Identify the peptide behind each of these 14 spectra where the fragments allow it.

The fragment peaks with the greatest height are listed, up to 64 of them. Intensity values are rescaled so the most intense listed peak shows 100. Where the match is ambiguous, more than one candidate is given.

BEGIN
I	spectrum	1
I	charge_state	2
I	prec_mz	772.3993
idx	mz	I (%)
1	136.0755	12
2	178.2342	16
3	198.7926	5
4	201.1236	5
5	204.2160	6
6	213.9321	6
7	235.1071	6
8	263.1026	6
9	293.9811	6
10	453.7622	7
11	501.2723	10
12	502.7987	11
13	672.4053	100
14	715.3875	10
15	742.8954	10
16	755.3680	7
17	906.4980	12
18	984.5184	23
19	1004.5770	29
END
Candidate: none found
Precursor neutral mass: 1542.784 Da

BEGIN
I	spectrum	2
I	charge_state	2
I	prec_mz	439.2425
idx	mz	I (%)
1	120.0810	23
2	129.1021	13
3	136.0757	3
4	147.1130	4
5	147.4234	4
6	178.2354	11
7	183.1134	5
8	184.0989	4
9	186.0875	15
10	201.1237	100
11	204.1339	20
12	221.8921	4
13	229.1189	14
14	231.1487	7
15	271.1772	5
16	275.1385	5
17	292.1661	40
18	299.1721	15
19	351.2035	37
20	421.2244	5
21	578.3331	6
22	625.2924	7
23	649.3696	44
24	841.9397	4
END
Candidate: DLANIFGK, probability 0.85
Mods: none
Theoretical neutral mass: 876.4705 Da
Precursor neutral mass: 876.470 Da
Fragment assignments:
* 120.0810 = immonium F
* 129.1021 = y1-H2O
* 147.1130 = y1
* 186.0875 = internal AN
* 201.1237 = a2
* 204.1339 = y2
* 229.1189 = b2
* 299.1721 = internal LAN
* 351.2035 = y3
* 578.3331 = y5
* 649.3696 = y6

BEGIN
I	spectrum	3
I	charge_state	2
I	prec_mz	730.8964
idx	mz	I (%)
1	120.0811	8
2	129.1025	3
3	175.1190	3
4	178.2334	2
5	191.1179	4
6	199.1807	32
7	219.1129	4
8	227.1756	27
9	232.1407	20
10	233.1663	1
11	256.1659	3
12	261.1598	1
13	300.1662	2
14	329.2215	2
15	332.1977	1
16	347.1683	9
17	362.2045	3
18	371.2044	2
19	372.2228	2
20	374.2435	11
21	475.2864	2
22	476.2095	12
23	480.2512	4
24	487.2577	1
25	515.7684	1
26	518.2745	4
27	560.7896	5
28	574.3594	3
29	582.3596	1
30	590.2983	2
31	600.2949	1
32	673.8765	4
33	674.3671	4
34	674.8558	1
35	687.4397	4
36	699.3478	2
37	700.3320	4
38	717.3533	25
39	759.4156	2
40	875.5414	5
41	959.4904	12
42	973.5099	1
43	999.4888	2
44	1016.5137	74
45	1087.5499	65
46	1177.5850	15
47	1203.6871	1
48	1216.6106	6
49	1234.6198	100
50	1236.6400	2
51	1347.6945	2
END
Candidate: no peptide assigned
Precursor neutral mass: 1459.778 Da

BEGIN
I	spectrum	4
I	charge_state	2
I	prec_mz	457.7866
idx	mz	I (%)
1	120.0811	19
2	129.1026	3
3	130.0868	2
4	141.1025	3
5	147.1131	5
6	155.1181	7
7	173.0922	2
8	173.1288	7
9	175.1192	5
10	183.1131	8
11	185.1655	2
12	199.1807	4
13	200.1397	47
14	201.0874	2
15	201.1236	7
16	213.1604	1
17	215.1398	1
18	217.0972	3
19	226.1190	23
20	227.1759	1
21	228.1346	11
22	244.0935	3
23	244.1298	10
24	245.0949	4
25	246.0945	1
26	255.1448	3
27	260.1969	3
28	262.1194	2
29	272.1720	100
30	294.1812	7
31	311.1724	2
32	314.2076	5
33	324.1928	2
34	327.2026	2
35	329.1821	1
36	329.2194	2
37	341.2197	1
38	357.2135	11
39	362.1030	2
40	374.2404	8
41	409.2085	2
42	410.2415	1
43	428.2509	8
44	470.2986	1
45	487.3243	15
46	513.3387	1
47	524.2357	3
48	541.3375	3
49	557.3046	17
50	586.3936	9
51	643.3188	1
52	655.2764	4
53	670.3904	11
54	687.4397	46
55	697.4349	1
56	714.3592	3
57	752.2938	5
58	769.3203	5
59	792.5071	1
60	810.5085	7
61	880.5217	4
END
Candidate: NITVLNIK, probability 0.98
Mods: none
Theoretical neutral mass: 913.5597 Da
Precursor neutral mass: 913.559 Da
Fragment assignments:
* 129.1026 = y1-H2O
* 130.0868 = y1-NH3
* 147.1131 = y1
* 200.1397 = a2
* 228.1346 = b2
* 260.1969 = y2
* 311.1724 = b3-H2O
* 314.2076 = internal ITV
* 327.2026 = internal VLN
* 329.1821 = b3
* 341.2197 = internal LNI
* 357.2135 = y3-NH3
* 374.2404 = y3
* 410.2415 = b4-H2O
* 428.2509 = b4
* 470.2986 = y4-NH3
* 487.3243 = y4
* 513.3387 = a5
* 541.3375 = b5
* 586.3936 = y5
* 687.4397 = y6

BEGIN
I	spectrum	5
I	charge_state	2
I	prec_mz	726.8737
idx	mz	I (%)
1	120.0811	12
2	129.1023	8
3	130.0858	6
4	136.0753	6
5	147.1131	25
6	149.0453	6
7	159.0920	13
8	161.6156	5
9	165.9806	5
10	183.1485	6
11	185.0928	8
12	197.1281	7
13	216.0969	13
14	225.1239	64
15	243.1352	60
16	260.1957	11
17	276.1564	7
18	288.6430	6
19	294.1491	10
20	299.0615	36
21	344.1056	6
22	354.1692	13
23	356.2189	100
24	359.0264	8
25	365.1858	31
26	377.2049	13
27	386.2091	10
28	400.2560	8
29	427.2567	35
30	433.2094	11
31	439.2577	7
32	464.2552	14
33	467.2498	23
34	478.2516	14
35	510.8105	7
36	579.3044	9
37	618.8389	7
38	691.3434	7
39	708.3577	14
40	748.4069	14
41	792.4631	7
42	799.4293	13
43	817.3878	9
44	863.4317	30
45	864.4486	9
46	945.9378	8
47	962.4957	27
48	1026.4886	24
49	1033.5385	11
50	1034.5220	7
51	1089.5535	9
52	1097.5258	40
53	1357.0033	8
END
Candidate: LLEPGTYNVTAM[+15.9949]K, probability 0.60
Precursor neutral mass: 1451.733 Da
Fragment assignments:
* 129.1023 = y1-H2O
* 130.0858 = y1-NH3
* 136.0753 = immonium Y
* 147.1131 = y1
* 294.1491 = y2
* 356.2189 = b3
* 365.1858 = y3
* 1033.5385 = y10-CH4SO
* 1097.5258 = y10

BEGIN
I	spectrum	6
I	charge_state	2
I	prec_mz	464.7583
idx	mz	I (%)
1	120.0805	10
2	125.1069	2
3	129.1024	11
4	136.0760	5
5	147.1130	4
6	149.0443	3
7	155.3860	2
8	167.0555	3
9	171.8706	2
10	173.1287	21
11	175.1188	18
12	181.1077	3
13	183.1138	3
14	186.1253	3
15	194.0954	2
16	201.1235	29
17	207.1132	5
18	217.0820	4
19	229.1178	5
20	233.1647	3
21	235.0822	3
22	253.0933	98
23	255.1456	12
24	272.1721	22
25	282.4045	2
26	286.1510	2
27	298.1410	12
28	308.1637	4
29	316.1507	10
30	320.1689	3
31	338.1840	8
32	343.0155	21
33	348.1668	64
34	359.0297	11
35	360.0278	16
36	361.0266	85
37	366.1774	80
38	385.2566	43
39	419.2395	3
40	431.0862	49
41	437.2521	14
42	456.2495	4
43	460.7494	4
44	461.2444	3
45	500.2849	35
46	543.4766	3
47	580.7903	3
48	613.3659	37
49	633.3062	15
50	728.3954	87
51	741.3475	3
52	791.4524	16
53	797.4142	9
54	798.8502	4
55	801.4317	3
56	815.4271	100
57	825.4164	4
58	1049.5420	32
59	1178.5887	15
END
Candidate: LSDLDIPR, probability 0.99
Mods: none
Theoretical neutral mass: 927.5025 Da
Precursor neutral mass: 927.502 Da
Fragment assignments:
* 173.1287 = a2
* 175.1188 = y1
* 183.1138 = b2-H2O
* 201.1235 = b2
* 229.1178 = internal DL
* 255.1456 = y2-NH3
* 272.1721 = y2
* 298.1410 = b3-H2O
* 316.1507 = b3
* 385.2566 = y3
* 456.2495 = precursor-NH3²⁺
* 500.2849 = y4
* 613.3659 = y5
* 728.3954 = y6
* 797.4142 = y7-H2O
* 815.4271 = y7

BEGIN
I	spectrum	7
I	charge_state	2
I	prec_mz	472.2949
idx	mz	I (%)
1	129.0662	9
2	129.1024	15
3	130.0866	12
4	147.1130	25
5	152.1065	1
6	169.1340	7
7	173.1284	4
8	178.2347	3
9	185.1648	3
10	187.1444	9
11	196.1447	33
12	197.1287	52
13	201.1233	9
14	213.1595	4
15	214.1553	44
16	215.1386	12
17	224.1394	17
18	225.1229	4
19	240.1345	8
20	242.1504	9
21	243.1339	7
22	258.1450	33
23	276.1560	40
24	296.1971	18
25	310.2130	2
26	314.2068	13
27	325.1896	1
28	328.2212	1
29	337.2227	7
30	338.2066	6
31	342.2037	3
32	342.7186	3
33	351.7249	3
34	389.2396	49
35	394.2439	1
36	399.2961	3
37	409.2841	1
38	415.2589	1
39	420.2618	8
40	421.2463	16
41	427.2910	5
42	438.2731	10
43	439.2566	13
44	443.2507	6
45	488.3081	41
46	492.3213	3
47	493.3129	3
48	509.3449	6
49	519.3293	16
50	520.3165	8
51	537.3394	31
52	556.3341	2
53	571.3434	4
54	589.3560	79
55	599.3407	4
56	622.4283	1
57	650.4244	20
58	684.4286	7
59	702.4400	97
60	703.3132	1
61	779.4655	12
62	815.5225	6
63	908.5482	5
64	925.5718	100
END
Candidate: QILTVIEK, probability 0.99
Mods: none
Theoretical neutral mass: 942.5750 Da
Precursor neutral mass: 942.575 Da
Fragment assignments:
* 129.1024 = y1-H2O
* 130.0866 = y1-NH3
* 147.1130 = y1
* 173.1284 = internal TV-CO
* 185.1648 = internal VI-CO
* 187.1444 = internal LT-CO
* 197.1287 = internal LT-H2O
* 201.1233 = internal TV
* 213.1595 = internal VI
* 214.1553 = a2
* 215.1386 = internal LT
* 224.1394 = b2-H2O
* 225.1229 = b2-NH3
* 242.1504 = b2
* 243.1339 = internal IE
* 258.1450 = y2-H2O
* 276.1560 = y2
* 296.1971 = internal LTV-H2O
* 310.2130 = internal ILT-H2O
* 314.2068 = internal LTV
* 328.2212 = internal ILT
* 337.2227 = b3-H2O
* 338.2066 = b3-NH3
* 342.2037 = internal VIE
* 342.7186 = y6-H2O²⁺
* 351.7249 = y6²⁺
* 389.2396 = y3
* 427.2910 = internal ILTV
* 438.2731 = b4-H2O
* 439.2566 = b4-NH3
* 443.2507 = internal TVIE
* 488.3081 = y4
* 537.3394 = b5-H2O
* 571.3434 = y5-H2O
* 589.3560 = y5
* 650.4244 = b6-H2O
* 684.4286 = y6-H2O
* 702.4400 = y6
* 779.4655 = b7-H2O
* 815.5225 = y7

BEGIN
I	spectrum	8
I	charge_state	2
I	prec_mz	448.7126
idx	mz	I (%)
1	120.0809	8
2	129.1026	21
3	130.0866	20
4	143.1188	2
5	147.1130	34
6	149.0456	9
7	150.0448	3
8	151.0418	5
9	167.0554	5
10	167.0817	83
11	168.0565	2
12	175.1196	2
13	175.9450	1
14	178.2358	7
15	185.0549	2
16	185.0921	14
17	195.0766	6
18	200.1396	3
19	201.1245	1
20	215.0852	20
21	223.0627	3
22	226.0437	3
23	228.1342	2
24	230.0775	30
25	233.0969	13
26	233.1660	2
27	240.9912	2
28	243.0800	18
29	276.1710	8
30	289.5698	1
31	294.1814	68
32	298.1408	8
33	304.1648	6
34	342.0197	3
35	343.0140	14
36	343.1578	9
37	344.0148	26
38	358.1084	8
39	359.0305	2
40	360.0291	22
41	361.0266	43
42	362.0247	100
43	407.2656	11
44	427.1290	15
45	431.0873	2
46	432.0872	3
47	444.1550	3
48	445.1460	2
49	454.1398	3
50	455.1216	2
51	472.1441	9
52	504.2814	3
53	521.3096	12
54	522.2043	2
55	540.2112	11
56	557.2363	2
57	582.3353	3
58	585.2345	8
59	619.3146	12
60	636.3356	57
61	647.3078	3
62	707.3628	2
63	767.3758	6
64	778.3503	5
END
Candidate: EMDNIFK, probability 0.98
Mods: none
Theoretical neutral mass: 895.4110 Da
Precursor neutral mass: 895.411 Da
Fragment assignments:
* 120.0809 = immonium F
* 129.1026 = y1-H2O
* 130.0866 = y1-NH3
* 147.1130 = y1
* 233.0969 = a2
* 243.0800 = b2-H2O
* 276.1710 = y2-H2O
* 294.1814 = y2
* 358.1084 = b3-H2O
* 407.2656 = y3
* 504.2814 = y4-NH3
* 521.3096 = y4
* 585.2345 = b5-H2O
* 619.3146 = y5-NH3
* 636.3356 = y5
* 767.3758 = y6

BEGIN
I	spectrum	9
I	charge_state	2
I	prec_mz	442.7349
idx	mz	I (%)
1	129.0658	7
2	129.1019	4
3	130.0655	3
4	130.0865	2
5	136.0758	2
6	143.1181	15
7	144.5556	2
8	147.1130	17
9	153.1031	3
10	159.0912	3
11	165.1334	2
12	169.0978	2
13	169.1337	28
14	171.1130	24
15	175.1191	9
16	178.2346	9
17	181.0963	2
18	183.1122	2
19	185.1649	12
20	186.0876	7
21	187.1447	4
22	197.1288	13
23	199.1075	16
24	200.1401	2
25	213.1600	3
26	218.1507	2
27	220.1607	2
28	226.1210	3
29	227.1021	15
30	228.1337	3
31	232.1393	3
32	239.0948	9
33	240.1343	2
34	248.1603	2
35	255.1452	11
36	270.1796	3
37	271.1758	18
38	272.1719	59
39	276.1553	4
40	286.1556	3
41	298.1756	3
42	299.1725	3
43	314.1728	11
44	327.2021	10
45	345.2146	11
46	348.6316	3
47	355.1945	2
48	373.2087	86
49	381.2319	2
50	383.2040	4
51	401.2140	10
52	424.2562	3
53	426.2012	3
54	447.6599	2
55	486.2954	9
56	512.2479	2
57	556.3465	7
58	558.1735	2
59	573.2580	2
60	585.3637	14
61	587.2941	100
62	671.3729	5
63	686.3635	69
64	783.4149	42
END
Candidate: TPVWEPR, probability 0.95
Mods: none
Theoretical neutral mass: 883.4552 Da
Precursor neutral mass: 883.455 Da
Fragment assignments:
* 159.0912 = immonium W
* 169.1337 = internal PV-CO
* 171.1130 = a2
* 175.1191 = y1
* 181.0963 = b2-H2O
* 197.1288 = internal PV
* 199.1075 = b2
* 227.1021 = internal EP
* 255.1452 = y2-NH3
* 270.1796 = a3
* 272.1719 = y2
* 286.1556 = internal VW
* 298.1756 = b3
* 383.2040 = y3-H2O
* 401.2140 = y3
* 512.2479 = internal PVWE
* 587.2941 = y4
* 686.3635 = y5
* 783.4149 = y6

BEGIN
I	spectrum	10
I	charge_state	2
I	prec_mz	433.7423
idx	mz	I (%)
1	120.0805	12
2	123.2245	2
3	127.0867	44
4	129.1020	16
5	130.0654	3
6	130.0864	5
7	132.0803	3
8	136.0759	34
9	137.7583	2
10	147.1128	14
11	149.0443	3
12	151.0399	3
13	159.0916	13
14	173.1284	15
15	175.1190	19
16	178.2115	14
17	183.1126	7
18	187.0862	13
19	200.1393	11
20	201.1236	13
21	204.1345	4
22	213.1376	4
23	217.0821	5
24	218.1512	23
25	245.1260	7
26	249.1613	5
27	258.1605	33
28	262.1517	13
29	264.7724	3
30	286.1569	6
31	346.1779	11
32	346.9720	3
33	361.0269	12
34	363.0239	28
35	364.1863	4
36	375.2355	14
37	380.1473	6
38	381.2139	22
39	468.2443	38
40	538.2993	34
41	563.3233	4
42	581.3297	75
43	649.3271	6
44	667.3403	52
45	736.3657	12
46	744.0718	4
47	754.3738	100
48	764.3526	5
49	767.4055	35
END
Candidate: VWLSYAK, probability 0.98
Mods: none
Theoretical neutral mass: 865.4698 Da
Precursor neutral mass: 865.470 Da
Fragment assignments:
* 129.1020 = y1-H2O
* 130.0864 = y1-NH3
* 136.0759 = immonium Y
* 147.1128 = y1
* 159.0916 = immonium W
* 200.1393 = y2-H2O
* 201.1236 = y2-NH3
* 218.1512 = y2
* 258.1605 = a2
* 286.1569 = b2
* 364.1863 = y3-NH3
* 381.2139 = y3
* 468.2443 = y4
* 563.3233 = y5-H2O
* 581.3297 = y5
* 649.3271 = b5
* 767.4055 = y6

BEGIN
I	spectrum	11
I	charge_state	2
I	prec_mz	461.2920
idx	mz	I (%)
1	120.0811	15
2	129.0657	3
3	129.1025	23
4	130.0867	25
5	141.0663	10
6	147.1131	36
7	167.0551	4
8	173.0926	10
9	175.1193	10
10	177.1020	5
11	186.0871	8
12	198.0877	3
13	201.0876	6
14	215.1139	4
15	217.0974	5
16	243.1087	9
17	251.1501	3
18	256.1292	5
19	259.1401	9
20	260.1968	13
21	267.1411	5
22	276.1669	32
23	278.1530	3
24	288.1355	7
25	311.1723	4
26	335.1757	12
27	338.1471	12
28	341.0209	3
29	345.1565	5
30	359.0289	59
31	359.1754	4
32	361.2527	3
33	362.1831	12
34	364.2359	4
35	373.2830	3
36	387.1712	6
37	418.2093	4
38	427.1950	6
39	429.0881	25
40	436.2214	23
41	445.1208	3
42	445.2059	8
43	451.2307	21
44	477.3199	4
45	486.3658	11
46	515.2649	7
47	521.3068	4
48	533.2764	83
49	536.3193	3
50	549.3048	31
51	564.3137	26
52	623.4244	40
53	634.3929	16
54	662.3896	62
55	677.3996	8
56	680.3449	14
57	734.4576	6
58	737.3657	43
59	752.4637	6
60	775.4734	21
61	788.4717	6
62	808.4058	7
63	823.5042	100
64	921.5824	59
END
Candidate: unassigned
Precursor neutral mass: 920.569 Da

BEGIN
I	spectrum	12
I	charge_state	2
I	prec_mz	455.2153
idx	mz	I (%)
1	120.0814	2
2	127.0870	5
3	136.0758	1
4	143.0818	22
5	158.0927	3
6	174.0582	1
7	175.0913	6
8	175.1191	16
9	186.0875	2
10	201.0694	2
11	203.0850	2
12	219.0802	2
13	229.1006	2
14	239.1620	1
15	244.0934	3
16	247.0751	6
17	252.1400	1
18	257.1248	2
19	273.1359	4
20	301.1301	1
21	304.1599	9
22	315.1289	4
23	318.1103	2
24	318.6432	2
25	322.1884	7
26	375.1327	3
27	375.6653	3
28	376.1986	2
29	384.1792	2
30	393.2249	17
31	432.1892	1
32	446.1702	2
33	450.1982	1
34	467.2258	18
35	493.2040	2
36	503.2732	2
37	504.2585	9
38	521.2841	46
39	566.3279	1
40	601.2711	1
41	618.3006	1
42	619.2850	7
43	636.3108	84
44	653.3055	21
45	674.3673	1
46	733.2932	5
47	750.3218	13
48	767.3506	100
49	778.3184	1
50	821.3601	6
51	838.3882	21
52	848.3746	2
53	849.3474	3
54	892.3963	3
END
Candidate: AAMDQAFR, probability 0.99
Mods: none
Theoretical neutral mass: 908.4174 Da
Precursor neutral mass: 908.416 Da
Fragment assignments:
* 120.0814 = immonium F
* 143.0818 = b2
* 158.0927 = y1-NH3
* 175.0913 = internal AM-CO
* 175.1191 = y1
* 203.0850 = internal AM
* 219.0802 = internal MD-CO
* 244.0934 = internal DQ
* 247.0751 = internal MD
* 315.1289 = internal DQA
* 318.1103 = internal AMD
* 322.1884 = y2
* 375.1327 = internal MDQ
* 375.6653 = y6-NH3²⁺
* 376.1986 = y3-NH3
* 384.1792 = y6²⁺
* 393.2249 = y3
* 446.1702 = internal AMDQ
* 503.2732 = y4-H2O
* 504.2585 = y4-NH3
* 521.2841 = y4
* 618.3006 = y5-H2O
* 619.2850 = y5-NH3
* 636.3108 = y5
* 750.3218 = y6-NH3
* 767.3506 = y6
* 821.3601 = y7-NH3
* 838.3882 = y7

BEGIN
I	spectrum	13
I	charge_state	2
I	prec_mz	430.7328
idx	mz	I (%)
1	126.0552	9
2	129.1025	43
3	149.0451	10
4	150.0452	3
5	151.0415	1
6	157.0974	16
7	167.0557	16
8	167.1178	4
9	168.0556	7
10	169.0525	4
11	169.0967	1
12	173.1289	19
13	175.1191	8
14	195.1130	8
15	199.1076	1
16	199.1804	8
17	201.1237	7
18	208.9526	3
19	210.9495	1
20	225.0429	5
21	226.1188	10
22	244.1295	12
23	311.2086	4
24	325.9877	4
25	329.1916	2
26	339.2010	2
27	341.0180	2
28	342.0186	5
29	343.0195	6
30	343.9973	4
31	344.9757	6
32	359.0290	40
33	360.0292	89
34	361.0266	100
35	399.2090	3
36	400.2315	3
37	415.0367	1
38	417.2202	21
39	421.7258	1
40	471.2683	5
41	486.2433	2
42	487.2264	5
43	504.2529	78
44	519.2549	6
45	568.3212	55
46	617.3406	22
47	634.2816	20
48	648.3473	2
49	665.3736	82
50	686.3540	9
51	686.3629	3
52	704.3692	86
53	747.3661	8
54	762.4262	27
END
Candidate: GVSLSGGQR, probability 0.90
Mods: none
Theoretical neutral mass: 859.4512 Da
Precursor neutral mass: 859.451 Da
Fragment assignments:
* 129.1025 = a2
* 157.0974 = b2
* 175.1191 = y1
* 226.1188 = b3-H2O
* 244.1295 = b3
* 339.2010 = b4-H2O
* 399.2090 = y4-H2O
* 417.2202 = y4
* 421.7258 = precursor-H2O²⁺
* 486.2433 = y5-H2O
* 487.2264 = y5-NH3
* 504.2529 = y5
* 617.3406 = y6
* 686.3540 = b8
* 704.3692 = y7

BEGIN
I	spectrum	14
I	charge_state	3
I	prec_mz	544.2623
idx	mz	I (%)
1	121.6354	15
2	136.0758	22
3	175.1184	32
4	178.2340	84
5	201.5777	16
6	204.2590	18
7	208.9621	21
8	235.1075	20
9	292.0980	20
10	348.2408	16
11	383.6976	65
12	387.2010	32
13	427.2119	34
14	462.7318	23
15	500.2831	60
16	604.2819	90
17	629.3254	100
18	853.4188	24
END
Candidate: unknown
Precursor neutral mass: 1629.765 Da

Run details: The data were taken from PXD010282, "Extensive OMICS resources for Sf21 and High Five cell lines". Species in the dataset: Spodoptera frugiperda and Trichoplusia ni. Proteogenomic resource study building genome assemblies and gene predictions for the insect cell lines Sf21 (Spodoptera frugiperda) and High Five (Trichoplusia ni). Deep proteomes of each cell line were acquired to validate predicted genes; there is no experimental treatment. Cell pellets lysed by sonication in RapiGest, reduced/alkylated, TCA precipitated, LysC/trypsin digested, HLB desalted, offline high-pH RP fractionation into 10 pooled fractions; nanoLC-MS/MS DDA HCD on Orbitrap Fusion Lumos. The peptides result from digestion with trypsin. Peaks come from MaxQuant's processed lists, in which most multiply charged fragments are given as 1+.